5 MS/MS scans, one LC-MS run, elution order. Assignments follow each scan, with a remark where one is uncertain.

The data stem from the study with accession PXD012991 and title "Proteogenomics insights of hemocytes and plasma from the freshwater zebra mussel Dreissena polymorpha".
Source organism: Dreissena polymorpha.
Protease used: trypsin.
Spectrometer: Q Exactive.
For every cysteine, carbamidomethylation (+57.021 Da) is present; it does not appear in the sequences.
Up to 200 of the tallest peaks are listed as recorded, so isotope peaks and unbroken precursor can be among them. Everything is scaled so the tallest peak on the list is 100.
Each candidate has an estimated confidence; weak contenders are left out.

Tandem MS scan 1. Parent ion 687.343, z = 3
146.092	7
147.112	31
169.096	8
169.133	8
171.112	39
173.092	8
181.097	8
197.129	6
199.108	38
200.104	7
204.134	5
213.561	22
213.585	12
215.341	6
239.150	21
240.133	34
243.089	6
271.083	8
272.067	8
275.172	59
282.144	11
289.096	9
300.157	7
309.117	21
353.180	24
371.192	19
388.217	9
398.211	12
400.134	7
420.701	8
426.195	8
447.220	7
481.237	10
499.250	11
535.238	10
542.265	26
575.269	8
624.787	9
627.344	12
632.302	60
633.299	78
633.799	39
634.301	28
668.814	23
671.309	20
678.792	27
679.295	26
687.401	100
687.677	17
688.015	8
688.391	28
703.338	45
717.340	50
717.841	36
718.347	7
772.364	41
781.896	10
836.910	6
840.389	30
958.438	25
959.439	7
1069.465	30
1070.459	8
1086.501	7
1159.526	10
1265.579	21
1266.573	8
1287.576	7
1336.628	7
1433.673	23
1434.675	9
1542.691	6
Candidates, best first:
  TPTAQKPAPVNN(+0.98)HAGGAGDGAK (uncertain, 60%)
  TPTAQKPAPVN(+0.98)NHAGGAGDGAK (uncertain, 40%)
The site of the modification is ambiguous.
Organism: Dreissena polymorpha
Peak identities for the first candidate:
mz,ion
147.112,y1+
169.096,internal PA
169.133,internal PV-CO
171.112,a2+
173.092,internal TA
181.097,b2-H2O+
197.129,internal PV
199.108,b2+
200.104,internal AQ
275.172,y3+
282.144,b3-H2O+
300.157,b3+
353.180,b4-H2O+
371.192,b4+
420.701,y10++
426.195,internal PVNN(+0.98)
447.220,y5+
481.237,b5-H2O+
499.250,b5+
535.238,y12++
575.269,y7+
624.787,y14-NH3++
627.344,b6+
632.302,y8+
633.299,y14++
633.799,y14++ M+1
634.301,y14++ M+2
668.814,y15++
703.338,y9+
717.340,y16++
717.841,y16++ M+1
718.347,y16++ M+2
836.910,y18-NH3++
840.389,y10+
1069.465,y12+
1070.459,y12+ M+1
1265.579,y14+
1266.573,y14+ M+1
1336.628,y15+
1433.673,y16+
1434.675,y16+ M+1

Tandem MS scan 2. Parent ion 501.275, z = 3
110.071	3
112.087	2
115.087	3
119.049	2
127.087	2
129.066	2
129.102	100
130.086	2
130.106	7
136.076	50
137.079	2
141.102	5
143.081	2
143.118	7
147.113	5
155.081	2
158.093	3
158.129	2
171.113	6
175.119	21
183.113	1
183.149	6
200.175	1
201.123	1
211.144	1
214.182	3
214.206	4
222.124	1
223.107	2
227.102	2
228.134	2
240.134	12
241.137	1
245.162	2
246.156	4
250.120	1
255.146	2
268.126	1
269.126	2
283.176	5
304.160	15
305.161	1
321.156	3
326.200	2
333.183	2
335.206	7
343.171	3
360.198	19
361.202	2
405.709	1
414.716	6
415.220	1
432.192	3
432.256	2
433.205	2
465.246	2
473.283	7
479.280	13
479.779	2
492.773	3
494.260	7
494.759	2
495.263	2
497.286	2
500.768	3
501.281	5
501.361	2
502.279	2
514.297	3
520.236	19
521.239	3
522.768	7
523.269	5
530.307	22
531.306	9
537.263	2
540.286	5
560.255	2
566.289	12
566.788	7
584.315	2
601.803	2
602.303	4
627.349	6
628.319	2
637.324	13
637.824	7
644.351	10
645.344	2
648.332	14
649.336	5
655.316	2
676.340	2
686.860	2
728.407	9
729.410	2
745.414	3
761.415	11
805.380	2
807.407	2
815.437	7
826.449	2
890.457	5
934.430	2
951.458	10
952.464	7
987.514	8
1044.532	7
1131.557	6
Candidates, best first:
  KVAASGPELKSEER as its M+1 isotope (secure, 99%)
Backbone bonds with an ion: 13 of 13
Organism: Dreissena polymorpha
Peak identities:
mz,ion
112.087,imm. R-NH3
141.102,b3-H2O++
158.093,y1-NH3+
175.119,y1+
200.175,a2+
211.144,b2-NH3+
304.160,y2+
305.161,y2+ M+1
433.205,y3+
494.260,y8++
494.759,y8++ M+1
495.263,y8++ M+2
514.297,b6+
520.236,y4+
521.239,y4+ M+1
522.768,y9++
523.269,y9++ M+1
566.289,y10++
566.788,y10++ M+1
601.803,y11++
602.303,y11++ M+1
628.319,y12-H2O++
637.324,y12++
637.824,y12++ M+1
648.332,y5+
649.336,y5+ M+1
686.860,y13++
761.415,y6+
890.457,y7+
987.514,y8+
1044.532,y9+
1131.557,y10+

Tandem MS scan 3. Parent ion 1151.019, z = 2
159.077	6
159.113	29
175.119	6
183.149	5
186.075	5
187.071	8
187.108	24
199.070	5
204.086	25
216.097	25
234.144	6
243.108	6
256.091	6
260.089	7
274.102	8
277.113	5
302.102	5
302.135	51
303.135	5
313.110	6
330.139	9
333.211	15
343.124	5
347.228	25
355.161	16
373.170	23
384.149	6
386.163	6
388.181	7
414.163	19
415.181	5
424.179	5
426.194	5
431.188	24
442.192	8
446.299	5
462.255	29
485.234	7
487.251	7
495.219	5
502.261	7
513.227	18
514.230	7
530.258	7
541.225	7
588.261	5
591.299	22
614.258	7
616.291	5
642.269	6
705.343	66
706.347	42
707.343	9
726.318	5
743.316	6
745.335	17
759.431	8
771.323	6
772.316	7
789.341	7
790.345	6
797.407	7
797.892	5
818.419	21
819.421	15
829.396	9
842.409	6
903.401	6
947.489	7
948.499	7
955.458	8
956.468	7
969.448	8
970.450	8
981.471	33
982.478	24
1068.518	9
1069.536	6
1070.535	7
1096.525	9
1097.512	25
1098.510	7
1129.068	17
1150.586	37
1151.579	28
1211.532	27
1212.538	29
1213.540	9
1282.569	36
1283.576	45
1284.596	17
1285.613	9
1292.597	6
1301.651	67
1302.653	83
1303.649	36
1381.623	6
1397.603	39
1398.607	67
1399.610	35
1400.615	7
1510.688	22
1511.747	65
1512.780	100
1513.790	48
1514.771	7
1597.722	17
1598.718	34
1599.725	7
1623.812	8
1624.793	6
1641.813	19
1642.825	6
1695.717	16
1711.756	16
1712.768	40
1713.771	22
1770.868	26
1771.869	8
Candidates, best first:
  SVDASQNSLDADDYINEDSLK as its M+2 isotope (secure, 99%)
Backbone bonds with an ion: 16 of 20
Organism: Dreissena polymorpha
Peak identities:
mz,ion
159.113,a2+
187.108,b2+
256.091,internal DAS-H2O
274.102,internal DAS
302.135,b3+
303.135,b3+ M+1
330.139,internal SQN
347.228,y3+
355.161,b4-H2O+
373.170,b4+
415.181,internal LDAD
442.192,b5-H2O+
462.255,y4+
588.261,b6+
591.299,y5+
705.343,y6+
706.347,y6+ M+1
771.323,b8-H2O+
772.316,b8-NH3+
789.341,b8+
790.345,b8+ M+1
818.419,y7+
819.421,y7+ M+1
981.471,y8+
982.478,y8+ M+1
1096.525,y9+
1097.512,y20-H2O++
1211.532,y10+
1212.538,y10+ M+1
1213.540,y10+ M+2
1282.569,y11+
1283.576,y11+ M+1
1397.603,y12+
1398.607,y12+ M+1
1399.610,y12+ M+2
1400.615,y12+ M+3
1510.688,y13+
1597.722,y14+
1598.718,y14+ M+1
1599.725,y14+ M+2
1711.756,y15+
1712.768,y15+ M+1
1713.771,y15+ M+2

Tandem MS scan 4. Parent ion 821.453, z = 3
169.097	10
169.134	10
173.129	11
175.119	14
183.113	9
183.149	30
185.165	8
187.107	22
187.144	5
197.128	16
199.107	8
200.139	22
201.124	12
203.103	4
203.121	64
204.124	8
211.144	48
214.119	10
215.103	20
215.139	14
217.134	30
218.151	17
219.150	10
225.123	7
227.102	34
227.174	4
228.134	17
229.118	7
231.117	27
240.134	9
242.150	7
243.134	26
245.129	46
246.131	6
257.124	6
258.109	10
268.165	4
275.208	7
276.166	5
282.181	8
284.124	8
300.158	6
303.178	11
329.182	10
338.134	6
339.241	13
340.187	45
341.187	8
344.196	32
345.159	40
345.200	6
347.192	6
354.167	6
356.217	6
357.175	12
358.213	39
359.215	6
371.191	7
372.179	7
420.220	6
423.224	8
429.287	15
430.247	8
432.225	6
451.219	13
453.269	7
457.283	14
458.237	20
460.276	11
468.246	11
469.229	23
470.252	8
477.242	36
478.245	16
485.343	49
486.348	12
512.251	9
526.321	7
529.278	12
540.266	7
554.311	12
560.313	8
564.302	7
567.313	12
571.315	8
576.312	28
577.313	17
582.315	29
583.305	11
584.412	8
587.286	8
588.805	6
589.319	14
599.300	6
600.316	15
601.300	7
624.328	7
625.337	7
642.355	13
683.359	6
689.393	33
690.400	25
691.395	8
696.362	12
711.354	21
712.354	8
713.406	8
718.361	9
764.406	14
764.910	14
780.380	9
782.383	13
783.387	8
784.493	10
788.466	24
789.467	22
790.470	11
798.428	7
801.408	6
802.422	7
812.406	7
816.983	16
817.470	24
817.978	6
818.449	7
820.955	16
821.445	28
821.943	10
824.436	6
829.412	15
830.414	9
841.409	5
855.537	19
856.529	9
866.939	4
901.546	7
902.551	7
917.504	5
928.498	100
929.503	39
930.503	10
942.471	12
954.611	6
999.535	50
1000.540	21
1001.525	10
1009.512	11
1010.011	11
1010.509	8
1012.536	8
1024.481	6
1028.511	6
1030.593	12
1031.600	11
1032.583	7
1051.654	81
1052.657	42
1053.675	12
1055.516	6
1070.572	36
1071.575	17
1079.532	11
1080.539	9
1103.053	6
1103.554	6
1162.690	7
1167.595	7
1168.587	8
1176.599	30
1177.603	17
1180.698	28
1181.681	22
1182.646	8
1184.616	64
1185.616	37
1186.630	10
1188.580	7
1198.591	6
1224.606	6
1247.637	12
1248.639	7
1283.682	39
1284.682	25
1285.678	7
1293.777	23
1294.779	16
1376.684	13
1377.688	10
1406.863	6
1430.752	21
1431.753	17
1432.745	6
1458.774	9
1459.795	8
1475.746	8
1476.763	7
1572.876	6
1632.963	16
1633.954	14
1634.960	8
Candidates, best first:
  MVNIELEPEIIEPVAAEVPLKK as its M+1 isotope (probable, 90%)
Backbone bonds with an ion: 15 of 21
Organism: Dreissena polymorpha
Peak identities:
mz,ion
203.121,a2+
204.124,a2+ M+1
231.117,b2+
242.150,internal VAA
268.165,internal PVA
275.208,y2+
300.158,internal AEV
339.241,internal PLK
340.187,internal LEP
341.187,internal LEP M+1
345.159,b3+
354.167,internal ELE-H2O
356.217,internal IEL
357.175,internal NIE
371.191,internal VAAE
372.179,internal ELE
430.247,a4+
453.269,internal PEII
458.237,b4+
468.246,internal PVAAE
469.229,internal ELEP
485.343,y4+
486.348,y4+ M+1
567.313,internal PVAAEV
582.315,internal PEIIE
584.412,y5+
587.286,b5+
784.493,y7+
816.983,y15++
829.412,b7+
830.414,b7+ M+1
855.537,y8+
954.611,y9+
1051.654,y10+
1052.657,y10+ M+1
1055.516,b9+
1162.690,y11-H2O+
1168.587,b10+
1180.698,y11+
1293.777,y12+
1294.779,y12+ M+1
1406.863,y13+
1632.963,y15+
1633.954,y15+ M+1
1634.960,y15+ M+2

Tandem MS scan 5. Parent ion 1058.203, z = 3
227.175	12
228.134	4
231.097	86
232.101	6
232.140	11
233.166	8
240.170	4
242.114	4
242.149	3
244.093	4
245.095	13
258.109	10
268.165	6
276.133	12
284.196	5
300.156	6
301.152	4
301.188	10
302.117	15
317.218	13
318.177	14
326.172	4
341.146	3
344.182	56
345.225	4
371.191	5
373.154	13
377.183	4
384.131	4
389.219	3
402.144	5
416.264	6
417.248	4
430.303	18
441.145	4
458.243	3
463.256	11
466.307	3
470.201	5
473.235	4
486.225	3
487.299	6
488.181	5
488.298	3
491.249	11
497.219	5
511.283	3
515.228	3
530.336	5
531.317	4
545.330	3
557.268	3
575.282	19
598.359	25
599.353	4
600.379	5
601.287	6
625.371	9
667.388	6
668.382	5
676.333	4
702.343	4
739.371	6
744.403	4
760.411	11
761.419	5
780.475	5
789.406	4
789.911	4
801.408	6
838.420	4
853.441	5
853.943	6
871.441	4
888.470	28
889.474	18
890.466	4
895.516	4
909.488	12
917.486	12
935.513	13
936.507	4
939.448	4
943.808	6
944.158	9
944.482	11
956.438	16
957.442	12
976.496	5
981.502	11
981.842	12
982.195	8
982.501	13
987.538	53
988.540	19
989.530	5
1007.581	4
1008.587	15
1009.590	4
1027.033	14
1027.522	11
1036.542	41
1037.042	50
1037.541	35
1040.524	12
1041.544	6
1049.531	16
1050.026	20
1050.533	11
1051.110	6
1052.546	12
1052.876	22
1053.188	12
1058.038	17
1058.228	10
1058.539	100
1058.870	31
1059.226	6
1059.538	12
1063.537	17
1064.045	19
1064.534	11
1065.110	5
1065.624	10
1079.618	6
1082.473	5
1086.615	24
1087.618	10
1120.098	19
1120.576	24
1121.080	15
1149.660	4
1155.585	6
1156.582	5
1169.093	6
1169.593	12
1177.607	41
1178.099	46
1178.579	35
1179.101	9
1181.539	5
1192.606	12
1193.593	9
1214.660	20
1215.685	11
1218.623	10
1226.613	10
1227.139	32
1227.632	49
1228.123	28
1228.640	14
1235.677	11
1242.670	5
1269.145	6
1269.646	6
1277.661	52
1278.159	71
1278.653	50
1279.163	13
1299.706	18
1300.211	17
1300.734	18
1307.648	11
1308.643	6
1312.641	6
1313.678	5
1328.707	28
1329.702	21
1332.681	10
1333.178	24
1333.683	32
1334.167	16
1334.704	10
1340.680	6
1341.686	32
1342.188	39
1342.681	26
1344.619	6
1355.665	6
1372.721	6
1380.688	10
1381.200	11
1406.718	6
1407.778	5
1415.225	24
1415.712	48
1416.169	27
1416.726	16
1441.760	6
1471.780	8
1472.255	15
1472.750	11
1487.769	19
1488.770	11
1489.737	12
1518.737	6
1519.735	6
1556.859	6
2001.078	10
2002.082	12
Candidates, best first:
  TELFQTVDLYEKQNLNQVVQCIAALGR and a sodium ion in place of a proton (+21.982 Da), position not fixed by the fragments (probable, 90%)
Organism: Dreissena polymorpha
Peak identities:
mz,ion
228.134,internal NL
231.097,b2+
232.101,b2+ M+1
232.140,y2+
242.149,internal ALG
276.133,internal FQ
326.172,b3-H2O+
344.182,b3+
345.225,y3+
377.183,internal FQT
389.219,internal LFQ
416.264,y4+
463.256,a4+
473.235,b4-H2O+
487.299,y5+
488.298,y5+ M+1
491.249,b4+
600.379,y6+
601.287,b5-H2O+
702.343,b6-H2O+
760.411,y7+
761.419,y7+ M+1
801.408,b7-H2O+
871.441,y8-NH3+
888.470,y8+
889.474,y8+ M+1
987.538,y9+
988.540,y9+ M+1
1052.546,prec-NH3+++
1052.876,prec-NH3+++ M+1
1063.537,y18++
1064.045,y18++ M+1
1086.615,y10+
1087.618,y10+ M+1
1120.098,y19++
1169.093,y20-NH3++
1169.593,y20-NH3++ M+1
1177.607,y20++
1178.099,y20++ M+1
1192.606,b10-H2O+
1193.593,b10-NH3+
1214.660,y11+
1218.623,y21-NH3++
1227.139,y21++
1227.632,y21++ M+1
1228.123,y21++ M+2
1269.145,y22-NH3++
1269.646,y22-NH3++ M+1
1277.661,y22++
1278.159,y22++ M+1
1278.653,y22++ M+2
1279.163,y22++ M+3
1328.707,y12+
1329.702,y12+ M+1
1332.681,y23-H2O++
1333.178,y23-NH3++
1333.683,y23-NH3++ M+1
1341.686,y23++
1342.188,y23++ M+1
1342.681,y23++ M+2
1344.619,b11-NH3+
1406.718,y24-NH3++
1415.225,y24++
1471.780,y25++
1489.737,b12+